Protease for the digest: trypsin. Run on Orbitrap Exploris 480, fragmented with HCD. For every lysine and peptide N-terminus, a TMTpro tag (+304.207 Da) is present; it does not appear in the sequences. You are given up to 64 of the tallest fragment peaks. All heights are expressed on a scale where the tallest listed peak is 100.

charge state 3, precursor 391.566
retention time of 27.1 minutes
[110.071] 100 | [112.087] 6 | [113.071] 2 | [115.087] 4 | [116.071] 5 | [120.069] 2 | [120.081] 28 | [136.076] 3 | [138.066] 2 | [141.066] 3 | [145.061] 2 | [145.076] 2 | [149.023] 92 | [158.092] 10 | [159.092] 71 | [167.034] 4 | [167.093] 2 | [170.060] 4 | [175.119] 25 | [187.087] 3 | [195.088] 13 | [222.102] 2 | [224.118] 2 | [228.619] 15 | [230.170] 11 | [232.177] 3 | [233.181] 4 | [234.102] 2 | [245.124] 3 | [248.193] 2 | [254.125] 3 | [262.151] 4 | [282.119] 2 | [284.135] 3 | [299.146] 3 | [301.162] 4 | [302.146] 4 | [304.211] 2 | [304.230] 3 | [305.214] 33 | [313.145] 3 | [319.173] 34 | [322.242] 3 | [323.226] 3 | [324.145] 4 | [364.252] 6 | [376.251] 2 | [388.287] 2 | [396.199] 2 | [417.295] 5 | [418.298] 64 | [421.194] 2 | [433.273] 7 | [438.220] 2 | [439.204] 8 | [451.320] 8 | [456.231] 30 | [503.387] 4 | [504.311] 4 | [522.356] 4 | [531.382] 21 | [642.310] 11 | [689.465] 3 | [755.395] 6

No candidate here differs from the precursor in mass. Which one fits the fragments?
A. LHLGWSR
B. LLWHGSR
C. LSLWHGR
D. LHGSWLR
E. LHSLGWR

Option B. Compare the matched b and y ions: 4 for A, 9 for B, 3 for C, 3 for D and 3 for E.

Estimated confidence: firm
Matched peaks: 175.12 y1+ | 262.15 y2+ | 319.17 y3+ | 456.23 y4+ | 228.62 y4++ | 642.31 y5+ | 755.40 y6+ | 418.30 b1+ | 531.38 b2+ | 158.09 y1-NH3+ | 245.12 y2-NH3+ | 301.16 y3-H2O+ | 302.15 y3-NH3+ | 438.22 y4-H2O+ | 439.20 y4-NH3+ | 313.15 y5-NH3++ | 503.39 a2+ | 689.47 a3+ | 145.06 internal-GS | 167.09 internal-HG-CO | 195.09 internal-HG | 282.12 internal-HGS | 324.15 internal-WH | 110.07 imm. H | 112.09 imm. R-NH3 | 159.09 imm. W | 305.21 whole tag